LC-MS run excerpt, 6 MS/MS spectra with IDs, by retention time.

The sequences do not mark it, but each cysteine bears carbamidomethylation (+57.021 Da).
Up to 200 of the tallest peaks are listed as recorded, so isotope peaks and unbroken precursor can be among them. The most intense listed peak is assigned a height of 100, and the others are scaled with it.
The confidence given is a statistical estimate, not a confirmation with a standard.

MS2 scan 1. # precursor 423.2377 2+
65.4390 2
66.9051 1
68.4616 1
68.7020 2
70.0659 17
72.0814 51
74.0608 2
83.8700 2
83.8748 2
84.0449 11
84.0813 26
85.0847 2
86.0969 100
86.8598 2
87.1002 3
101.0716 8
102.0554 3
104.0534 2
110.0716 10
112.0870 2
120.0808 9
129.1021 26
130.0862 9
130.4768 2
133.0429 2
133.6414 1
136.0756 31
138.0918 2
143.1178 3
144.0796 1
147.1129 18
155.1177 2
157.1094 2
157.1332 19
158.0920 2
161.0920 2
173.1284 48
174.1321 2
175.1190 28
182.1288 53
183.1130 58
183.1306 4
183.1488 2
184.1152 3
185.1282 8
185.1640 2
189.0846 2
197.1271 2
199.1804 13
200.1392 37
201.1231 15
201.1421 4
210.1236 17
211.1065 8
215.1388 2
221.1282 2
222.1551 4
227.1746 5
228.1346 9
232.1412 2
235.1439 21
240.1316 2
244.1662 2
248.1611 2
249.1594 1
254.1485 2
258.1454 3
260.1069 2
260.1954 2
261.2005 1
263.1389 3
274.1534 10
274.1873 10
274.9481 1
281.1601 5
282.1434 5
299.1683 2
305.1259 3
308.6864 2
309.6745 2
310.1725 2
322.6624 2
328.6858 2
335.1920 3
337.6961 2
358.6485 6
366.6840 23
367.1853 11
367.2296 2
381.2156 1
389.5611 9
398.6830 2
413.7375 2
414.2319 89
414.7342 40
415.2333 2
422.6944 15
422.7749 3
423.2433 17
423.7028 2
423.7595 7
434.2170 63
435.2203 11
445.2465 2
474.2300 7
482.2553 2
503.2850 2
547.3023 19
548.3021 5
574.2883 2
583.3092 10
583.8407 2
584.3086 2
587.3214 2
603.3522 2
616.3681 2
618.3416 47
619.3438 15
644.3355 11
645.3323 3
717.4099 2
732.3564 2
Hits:
  QVAICVR: 99%
Modified residues: only the fixed ones
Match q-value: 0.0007
Species: Psylliodes chrysocephalus
Explained peaks: 72.0814: V immonium; 84.0449: Q-NH3 immonium; 86.0969: L/I immonium; 87.1002: L/I immonium M+1; 101.0716: a1; 112.0870: R-NH3 immonium; 133.0429: C(cam) immonium; 157.1094: y1-H2O; 157.1332: int AI-CO; 158.0920: y1-NH3; 175.1190: y1; 185.1282: int AI; 200.1392: a2; 201.1421: a2 M+1; 210.1236: b2-H2O; 211.1065: b2-NH3; 228.1346: b2; 260.1069: int CV; 274.1534: y4++; 274.1873: y2; 281.1601: b3-H2O; 282.1434: b3-NH3; 299.1683: b3; 309.6745: y5++; 414.2319: prec-H2O++; 414.7342: prec-H2O++ M+1; 415.2333: prec-H2O++ M+2; 434.2170: y3; 435.2203: y3 M+1; 547.3023: y4; 548.3021: y4 M+1; 618.3416: y5; 619.3438: y5 M+1; 717.4099: y6

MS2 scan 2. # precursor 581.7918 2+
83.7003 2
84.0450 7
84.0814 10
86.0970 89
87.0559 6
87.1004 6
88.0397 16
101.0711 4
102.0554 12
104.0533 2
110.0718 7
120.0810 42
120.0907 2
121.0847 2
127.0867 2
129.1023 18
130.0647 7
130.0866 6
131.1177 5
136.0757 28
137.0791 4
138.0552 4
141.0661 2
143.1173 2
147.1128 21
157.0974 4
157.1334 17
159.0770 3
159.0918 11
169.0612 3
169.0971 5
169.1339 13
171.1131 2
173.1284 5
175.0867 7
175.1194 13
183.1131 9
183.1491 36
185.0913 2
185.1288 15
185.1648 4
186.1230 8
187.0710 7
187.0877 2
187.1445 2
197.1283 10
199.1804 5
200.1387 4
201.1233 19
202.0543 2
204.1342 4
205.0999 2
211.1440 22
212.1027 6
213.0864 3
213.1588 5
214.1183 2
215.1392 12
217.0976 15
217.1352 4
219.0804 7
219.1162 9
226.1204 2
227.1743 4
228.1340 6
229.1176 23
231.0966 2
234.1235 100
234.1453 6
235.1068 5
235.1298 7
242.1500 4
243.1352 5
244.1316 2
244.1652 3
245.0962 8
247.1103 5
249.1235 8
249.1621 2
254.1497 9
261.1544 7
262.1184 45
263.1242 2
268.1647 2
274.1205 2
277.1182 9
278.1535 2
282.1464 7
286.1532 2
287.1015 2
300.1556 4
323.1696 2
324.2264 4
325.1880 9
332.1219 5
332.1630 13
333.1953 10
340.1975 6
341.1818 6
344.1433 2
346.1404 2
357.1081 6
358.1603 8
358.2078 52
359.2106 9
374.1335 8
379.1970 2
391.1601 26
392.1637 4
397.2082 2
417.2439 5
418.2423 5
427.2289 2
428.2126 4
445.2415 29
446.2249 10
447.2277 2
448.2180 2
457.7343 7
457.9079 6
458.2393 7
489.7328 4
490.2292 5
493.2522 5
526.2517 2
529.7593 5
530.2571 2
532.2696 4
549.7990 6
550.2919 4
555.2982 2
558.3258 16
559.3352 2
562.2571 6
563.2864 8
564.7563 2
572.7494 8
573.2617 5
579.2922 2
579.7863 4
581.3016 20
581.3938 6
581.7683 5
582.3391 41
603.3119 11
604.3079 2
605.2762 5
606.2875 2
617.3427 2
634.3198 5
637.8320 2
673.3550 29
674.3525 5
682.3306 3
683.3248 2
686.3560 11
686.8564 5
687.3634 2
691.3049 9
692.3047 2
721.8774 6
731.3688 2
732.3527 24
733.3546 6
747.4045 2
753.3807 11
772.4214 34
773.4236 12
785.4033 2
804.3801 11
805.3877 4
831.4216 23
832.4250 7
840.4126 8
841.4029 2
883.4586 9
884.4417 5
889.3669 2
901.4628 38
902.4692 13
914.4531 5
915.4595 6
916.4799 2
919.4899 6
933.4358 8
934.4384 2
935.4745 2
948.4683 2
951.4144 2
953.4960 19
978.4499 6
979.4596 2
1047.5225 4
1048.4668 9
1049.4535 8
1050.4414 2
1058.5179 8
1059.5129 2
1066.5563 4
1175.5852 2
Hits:
  NFEVDISPNK: 99%
Modified residues: none
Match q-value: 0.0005
Species: Psylliodes chrysocephalus
Explained peaks: 84.0450: E-H2O immonium; 84.0814: K-NH3 immonium; 86.0970: L/I immonium; 87.0559: a1; 87.1004: L/I immonium M+1; 88.0397: D immonium; 102.0554: E immonium; 120.0810: F immonium; 121.0847: F immonium M+1; 129.1023: y1-H2O; 130.0866: y1-NH3; 147.1128: y1; 157.0974: int SP-CO; 173.1284: int IS-CO; 183.1131: int IS-H2O; 185.0913: int SP; 201.1233: int IS; 212.1027: int PN; 229.1176: int EV; 234.1235: a2; 244.1316: y2-NH3; 245.0962: b2-NH3; 249.1235: int FE-CO; 261.1544: y2; 262.1184: b2; 263.1242: b2 M+1; 277.1182: int FE; 340.1975: y3-H2O; 341.1818: y3-NH3; 344.1433: int EVD; 358.2078: y3; 359.2106: y3 M+1; 374.1335: b3-NH3; 391.1601: b3; 392.1637: b3 M+1; 427.2289: y4-H2O; 428.2126: y4-NH3; 445.2415: y4; 490.2292: b4; 558.3258: y5; 673.3550: y6; 674.3525: y6 M+1; 772.4214: y7; 773.4236: y7 M+1; 883.4586: y8-H2O; 884.4417: y8-NH3; 901.4628: y8; 902.4692: y8 M+1

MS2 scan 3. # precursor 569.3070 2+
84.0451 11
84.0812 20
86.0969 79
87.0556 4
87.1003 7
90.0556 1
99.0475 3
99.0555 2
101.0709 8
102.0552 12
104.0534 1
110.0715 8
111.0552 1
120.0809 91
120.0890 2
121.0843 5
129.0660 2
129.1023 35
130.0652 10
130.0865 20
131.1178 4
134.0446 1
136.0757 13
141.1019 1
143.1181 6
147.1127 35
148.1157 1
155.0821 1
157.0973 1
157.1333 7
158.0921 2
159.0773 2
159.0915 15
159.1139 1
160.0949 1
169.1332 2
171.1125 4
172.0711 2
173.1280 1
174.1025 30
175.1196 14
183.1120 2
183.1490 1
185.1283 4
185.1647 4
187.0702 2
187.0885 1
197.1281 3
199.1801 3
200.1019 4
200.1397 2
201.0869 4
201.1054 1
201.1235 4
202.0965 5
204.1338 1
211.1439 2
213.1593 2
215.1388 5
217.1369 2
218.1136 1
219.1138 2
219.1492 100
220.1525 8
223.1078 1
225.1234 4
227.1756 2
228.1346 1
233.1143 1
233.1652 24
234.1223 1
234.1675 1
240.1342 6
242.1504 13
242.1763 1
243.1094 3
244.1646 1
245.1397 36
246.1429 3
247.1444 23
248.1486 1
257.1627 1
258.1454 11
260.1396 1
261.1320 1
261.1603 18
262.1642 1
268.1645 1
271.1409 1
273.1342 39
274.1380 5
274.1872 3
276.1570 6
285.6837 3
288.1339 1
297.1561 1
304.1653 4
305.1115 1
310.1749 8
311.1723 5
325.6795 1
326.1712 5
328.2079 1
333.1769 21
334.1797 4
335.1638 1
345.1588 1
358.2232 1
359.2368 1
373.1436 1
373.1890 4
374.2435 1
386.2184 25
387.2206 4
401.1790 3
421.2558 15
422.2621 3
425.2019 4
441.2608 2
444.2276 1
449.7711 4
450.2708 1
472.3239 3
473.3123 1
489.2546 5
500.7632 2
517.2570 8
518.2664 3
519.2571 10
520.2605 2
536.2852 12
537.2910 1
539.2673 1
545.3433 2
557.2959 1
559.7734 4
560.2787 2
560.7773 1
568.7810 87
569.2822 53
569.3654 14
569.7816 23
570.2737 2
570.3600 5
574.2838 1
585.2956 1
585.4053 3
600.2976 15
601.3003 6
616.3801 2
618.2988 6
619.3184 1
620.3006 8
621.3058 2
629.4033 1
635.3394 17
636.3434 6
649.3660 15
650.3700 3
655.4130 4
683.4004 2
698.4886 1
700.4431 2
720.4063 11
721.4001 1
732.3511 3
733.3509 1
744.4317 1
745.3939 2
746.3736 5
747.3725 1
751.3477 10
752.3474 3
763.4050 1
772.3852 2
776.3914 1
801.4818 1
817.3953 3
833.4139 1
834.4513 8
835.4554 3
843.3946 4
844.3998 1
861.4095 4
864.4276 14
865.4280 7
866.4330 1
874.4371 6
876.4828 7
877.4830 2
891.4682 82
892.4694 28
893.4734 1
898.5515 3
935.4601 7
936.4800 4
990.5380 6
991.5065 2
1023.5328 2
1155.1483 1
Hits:
  FVGNALDFVR: 99%
Modified residues: none
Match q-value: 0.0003
Species: Psylliodes chrysocephalus
Explained peaks: 86.0969: L/I immonium; 87.0556: N immonium; 87.1003: L/I immonium M+1; 120.0809: F immonium; 121.0843: F immonium M+1; 129.1023: int VG-CO; 157.0973: int VG; 157.1333: int AL-CO; 158.0921: y1-NH3; 172.0711: int GN; 175.1196: y1; 185.1283: int AL; 219.1492: a2; 220.1525: a2 M+1; 243.1094: int GNA; 247.1444: b2; 248.1486: b2 M+1; 257.1627: y2-NH3; 271.1409: int VGN; 274.1872: y2; 304.1653: b3; 401.1790: b4-NH3; 421.2558: y3; 422.2621: y3 M+1; 519.2571: y4-NH3; 520.2605: y4-NH3 M+1; 536.2852: y4; 537.2910: y4 M+1; 585.2956: b6-NH3; 649.3660: y5; 650.3700: y5 M+1; 720.4063: y6; 834.4513: y7; 835.4554: y7 M+1; 864.4276: b8; 865.4280: b8 M+1; 866.4330: b8 M+2; 874.4371: y8-NH3; 891.4682: y8; 892.4694: y8 M+1; 893.4734: y8 M+2; 990.5380: y9
Probable second peptide in the scan: LFIQPLDYK/2 at m/z 568.82, with 147.1127: y1; 261.1603: b2; 310.1749: y2; 374.2435: b3; 425.2019: y3; 635.3394: y5; 763.4050: y6; 876.4828: y7

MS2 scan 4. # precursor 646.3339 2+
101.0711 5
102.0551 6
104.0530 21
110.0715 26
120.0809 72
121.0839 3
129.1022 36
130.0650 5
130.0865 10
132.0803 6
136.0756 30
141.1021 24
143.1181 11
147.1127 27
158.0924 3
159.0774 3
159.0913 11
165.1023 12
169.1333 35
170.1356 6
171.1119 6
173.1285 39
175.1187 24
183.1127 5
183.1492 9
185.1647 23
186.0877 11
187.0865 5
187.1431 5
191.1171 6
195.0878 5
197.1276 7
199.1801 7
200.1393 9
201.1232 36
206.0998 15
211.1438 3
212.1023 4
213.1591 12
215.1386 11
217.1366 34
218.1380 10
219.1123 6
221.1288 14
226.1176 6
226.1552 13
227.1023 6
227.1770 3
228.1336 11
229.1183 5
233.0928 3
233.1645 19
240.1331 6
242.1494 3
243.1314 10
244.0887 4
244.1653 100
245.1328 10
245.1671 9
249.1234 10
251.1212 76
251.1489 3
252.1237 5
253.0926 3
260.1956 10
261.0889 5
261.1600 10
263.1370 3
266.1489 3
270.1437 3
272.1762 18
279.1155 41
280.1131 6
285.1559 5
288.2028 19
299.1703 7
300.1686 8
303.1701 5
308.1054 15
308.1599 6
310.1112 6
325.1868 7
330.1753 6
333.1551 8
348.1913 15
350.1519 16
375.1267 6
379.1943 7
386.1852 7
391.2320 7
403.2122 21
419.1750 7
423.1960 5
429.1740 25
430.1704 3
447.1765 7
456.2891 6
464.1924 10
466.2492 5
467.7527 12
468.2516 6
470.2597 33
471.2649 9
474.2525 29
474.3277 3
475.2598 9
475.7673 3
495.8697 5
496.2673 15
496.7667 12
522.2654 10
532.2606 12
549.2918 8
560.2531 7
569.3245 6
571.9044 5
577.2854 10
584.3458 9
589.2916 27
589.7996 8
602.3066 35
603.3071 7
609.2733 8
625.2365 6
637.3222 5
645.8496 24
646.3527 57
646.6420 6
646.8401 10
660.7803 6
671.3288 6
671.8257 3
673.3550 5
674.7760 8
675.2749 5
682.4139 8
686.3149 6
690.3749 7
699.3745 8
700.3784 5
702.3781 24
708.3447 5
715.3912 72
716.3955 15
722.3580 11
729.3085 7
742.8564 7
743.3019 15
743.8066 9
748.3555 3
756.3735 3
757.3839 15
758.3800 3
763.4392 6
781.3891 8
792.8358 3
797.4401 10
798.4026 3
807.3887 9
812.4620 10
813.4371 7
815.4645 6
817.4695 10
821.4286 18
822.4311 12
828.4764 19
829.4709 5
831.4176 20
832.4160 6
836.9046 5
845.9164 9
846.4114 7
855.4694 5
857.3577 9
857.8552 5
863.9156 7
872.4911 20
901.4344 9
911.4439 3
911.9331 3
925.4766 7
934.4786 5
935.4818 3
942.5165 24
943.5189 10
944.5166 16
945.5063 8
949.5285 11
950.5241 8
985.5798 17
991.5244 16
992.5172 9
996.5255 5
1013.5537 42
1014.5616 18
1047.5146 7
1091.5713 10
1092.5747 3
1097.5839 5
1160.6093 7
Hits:
  MFANILQAPMR: 99%
Modified residues: none
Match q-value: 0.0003
Species: Psylliodes chrysocephalus
Explained peaks: 101.0711: Q immonium; 104.0530: M immonium; 120.0809: F immonium; 121.0839: F immonium M+1; 158.0924: y1-NH3; 175.1187: y1; 251.1212: a2; 252.1237: a2 M+1; 279.1155: b2; 299.1703: int ANI; 333.1551: int FAN; 350.1519: b3; 386.1852: y3-NH3; 403.2122: y3; 464.1924: b4; 474.2525: y4; 475.2598: y4 M+1; 560.2531: b5-NH3; 577.2854: b5; 602.3066: y5; 603.3071: y5 M+1; 637.3222: prec-H2O++; 715.3912: y6; 716.3955: y6 M+1; 828.4764: y7; 942.5165: y8; 943.5189: y8 M+1; 996.5255: y9-NH3; 1013.5537: y9; 1014.5616: y9 M+1; 1160.6093: y10
Probable second peptide in the scan: SLFLELDANAAK/2 at m/z 646.35, with 147.1127: y1; 201.1232: b2; 348.1913: b3; 589.2916: y6; 702.3781: y7; 831.4176: y8; 1091.5713: y10

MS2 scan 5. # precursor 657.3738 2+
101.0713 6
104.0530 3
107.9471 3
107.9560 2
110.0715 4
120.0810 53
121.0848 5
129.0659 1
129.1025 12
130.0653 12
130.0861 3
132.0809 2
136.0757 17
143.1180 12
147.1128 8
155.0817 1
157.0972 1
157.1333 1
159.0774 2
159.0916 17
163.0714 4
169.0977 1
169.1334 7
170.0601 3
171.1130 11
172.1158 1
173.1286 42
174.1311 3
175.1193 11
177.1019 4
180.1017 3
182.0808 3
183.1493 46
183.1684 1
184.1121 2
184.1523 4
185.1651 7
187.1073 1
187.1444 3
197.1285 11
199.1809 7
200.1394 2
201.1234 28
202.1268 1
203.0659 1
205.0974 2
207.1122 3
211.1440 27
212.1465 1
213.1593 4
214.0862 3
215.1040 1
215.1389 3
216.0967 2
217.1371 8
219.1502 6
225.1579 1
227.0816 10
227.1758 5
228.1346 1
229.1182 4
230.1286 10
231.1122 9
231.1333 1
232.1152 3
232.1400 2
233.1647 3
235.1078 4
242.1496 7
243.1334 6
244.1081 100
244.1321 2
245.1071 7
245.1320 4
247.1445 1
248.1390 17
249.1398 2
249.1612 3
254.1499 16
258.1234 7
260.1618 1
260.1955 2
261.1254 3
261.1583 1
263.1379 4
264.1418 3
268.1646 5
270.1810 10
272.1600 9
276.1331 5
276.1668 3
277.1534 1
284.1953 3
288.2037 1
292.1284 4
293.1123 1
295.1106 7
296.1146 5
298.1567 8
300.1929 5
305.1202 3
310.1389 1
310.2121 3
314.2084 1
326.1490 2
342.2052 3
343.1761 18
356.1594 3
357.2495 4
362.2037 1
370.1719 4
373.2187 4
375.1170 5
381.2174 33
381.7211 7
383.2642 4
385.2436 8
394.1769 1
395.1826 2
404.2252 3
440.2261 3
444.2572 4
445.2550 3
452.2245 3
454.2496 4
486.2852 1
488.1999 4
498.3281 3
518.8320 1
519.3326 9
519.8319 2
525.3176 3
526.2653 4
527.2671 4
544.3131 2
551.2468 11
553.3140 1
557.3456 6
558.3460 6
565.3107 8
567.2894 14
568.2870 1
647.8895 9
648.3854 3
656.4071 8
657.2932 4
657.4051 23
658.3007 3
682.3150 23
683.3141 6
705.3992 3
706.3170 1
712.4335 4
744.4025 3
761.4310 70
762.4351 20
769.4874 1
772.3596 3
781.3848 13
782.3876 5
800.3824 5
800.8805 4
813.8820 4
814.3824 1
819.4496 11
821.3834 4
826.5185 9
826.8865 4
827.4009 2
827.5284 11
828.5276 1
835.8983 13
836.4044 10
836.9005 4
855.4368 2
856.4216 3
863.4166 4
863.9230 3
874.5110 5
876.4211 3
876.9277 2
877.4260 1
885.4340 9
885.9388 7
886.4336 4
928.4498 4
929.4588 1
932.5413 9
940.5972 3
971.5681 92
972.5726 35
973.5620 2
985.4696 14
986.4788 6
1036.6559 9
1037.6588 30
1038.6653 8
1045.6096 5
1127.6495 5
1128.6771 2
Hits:
  WGVPIPVLYNR: 99%
Modified residues: none
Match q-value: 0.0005
Species: Psylliodes chrysocephalus
Explained peaks: 136.0757: Y immonium; 159.0916: W immonium; 175.1193: y1; 244.1081: b2; 254.1499: int GVP; 310.2121: int VPI; 343.1761: b3; 381.2174: y6++; 381.7211: y6++ M+1; 440.2261: b4; 452.2245: y3; 486.2852: y8++; 525.3176: a5; 553.3140: b5; 565.3107: y4; 744.4025: y6-NH3; 761.4310: y6; 762.4351: y6 M+1; 874.5110: y7; 971.5681: y8; 972.5726: y8 M+1; 1127.6495: y10
Probable second peptide in the scan: GIVIINNFVLGR/2 at m/z 657.90, with 171.1130: b2; 232.1400: y2; 270.1810: b3; 383.2642: b4; 705.3992: y6; 819.4496: y7; 1045.6096: y9

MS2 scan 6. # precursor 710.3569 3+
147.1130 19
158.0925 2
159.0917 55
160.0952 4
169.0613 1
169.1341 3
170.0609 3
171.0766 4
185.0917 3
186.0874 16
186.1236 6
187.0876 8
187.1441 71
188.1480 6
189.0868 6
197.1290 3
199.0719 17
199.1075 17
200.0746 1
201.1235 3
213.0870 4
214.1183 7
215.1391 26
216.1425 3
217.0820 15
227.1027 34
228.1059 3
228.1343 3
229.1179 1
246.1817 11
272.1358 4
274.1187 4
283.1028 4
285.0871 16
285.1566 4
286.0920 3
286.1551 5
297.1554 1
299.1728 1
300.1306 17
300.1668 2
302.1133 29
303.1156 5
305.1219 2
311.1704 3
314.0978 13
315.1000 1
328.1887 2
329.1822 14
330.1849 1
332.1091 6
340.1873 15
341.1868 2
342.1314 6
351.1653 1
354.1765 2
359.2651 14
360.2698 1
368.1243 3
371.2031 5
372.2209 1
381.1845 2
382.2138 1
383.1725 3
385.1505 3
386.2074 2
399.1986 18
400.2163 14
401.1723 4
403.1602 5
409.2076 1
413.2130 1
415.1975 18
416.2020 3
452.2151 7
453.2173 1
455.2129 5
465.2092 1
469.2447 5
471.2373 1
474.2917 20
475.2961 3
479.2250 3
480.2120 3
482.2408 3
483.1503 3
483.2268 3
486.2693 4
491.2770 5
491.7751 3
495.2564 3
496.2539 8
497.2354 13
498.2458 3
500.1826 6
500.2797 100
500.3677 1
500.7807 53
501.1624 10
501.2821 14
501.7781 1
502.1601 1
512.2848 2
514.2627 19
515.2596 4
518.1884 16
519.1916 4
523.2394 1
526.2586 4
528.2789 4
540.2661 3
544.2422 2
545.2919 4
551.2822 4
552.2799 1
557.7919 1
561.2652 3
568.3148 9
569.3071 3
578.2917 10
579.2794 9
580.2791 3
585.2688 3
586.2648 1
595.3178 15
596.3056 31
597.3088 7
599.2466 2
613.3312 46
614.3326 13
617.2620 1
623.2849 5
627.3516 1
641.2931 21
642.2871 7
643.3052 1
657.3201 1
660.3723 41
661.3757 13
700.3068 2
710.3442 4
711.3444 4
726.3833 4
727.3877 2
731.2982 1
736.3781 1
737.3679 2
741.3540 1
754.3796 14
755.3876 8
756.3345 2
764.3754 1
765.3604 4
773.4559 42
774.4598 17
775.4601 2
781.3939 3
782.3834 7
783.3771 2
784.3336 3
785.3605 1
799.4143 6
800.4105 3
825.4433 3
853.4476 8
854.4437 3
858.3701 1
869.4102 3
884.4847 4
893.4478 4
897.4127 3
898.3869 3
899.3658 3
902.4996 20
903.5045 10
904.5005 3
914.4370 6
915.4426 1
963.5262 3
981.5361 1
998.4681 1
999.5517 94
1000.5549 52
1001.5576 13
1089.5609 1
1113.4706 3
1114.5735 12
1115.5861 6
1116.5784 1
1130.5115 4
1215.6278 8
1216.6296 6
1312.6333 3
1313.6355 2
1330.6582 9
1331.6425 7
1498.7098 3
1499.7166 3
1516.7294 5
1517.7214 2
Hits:
  TLNANVWDTDPELWDLVK: 99%
Modified residues: none
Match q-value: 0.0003
Species: Psylliodes chrysocephalus
Explained peaks: 147.1130: y1; 158.0925: int NA-CO; 159.0917: W immonium; 160.0952: W immonium M+1; 185.0917: int DP-CO; 186.0874: int NA; 186.1236: int NV-CO; 187.1441: a2; 188.1480: a2 M+1; 189.0868: int DT-CO; 197.1290: b2-H2O; 199.0719: int DT-H2O; 199.1075: int PE-CO; 200.0746: int DT-H2O M+1; 201.1235: int DL-CO; 213.0870: int DP; 214.1183: int NV; 215.1391: b2; 216.1425: b2 M+1; 217.0820: int DT; 227.1027: int PE; 228.1059: int PE M+1; 228.1343: int LN; 229.1179: int DL; 246.1817: y2; 274.1187: int WD-CO; 285.1566: int ANV; 286.1551: int VW; 299.1728: int LNA; 300.1306: int NAN; 302.1133: int WD; 303.1156: int WD M+1; 311.1704: b3-H2O; 314.0978: int DTD-H2O; 315.1000: int DTD-H2O M+1; 328.1887: int DLV; 329.1822: b3; 330.1849: b3 M+1; 332.1091: int DTD; 340.1873: int PEL; 342.1314: int DPE; 359.2651: y3; 360.2698: y3 M+1; 385.1505: int WDT-H2O; 399.1986: int NANV; 400.2163: b4; 403.1602: int WDT; 413.2130: int LNAN; 415.1975: int LWD; 416.2020: int LWD M+1; 455.2129: int DPEL; 471.2373: int ANVW; 474.2917: y4; 475.2961: y4 M+1; 486.2693: a5; 491.2770: y8-H2O++; 491.7751: y8-H2O++ M+1; 496.2539: b5-H2O; 497.2354: b5-NH3; 500.2797: y8++; 500.7807: y8++ M+1; 501.2821: y8++ M+2; 514.2627: b5; 518.1884: int WDTD; 519.1916: int WDTD M+1; 528.2789: int LWDL; 544.2422: int ELWD; 557.7919: y9++; 595.3178: b6-H2O; 596.3056: b6-NH3; 597.3088: b6-NH3 M+1; 613.3312: b6; 614.3326: b6 M+1; 641.2931: int PELWD; 657.3201: y11-NH3++; 660.3723: y5; 661.3757: y5 M+1; 754.3796: int PELWDL; 755.3876: int PELWDL M+1; 773.4559: y6; 774.4598: y6 M+1; 775.4601: y6 M+2; 781.3939: b7-H2O; 782.3834: b7-NH3; 799.4143: b7; 800.4105: b7 M+1; 884.4847: y7-H2O; 897.4127: b8-NH3; 902.4996: y7; 903.5045: y7 M+1; 904.5005: y7 M+2; 914.4370: b8; 915.4426: b8 M+1; 981.5361: y8-H2O; 999.5517: y8; 1000.5549: y8 M+1; 1001.5576: y8 M+2; 1114.5735: y9; 1115.5861: y9 M+1; 1130.5115: b10; 1215.6278: y10; 1216.6296: y10 M+1; 1312.6333: y11-H2O; 1313.6355: y11-H2O M+1; 1330.6582: y11; 1498.7098: y12-H2O; 1499.7166: y12-H2O M+1; 1516.7294: y12; 1517.7214: y12 M+1

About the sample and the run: The sample under study is from Psylliodes chrysocephalus. Sample conditions: material: whole body, adult females (pool of 4). For digestion, trypsin was used. The spectra come from Q Exactive, and fragmentation was by HCD.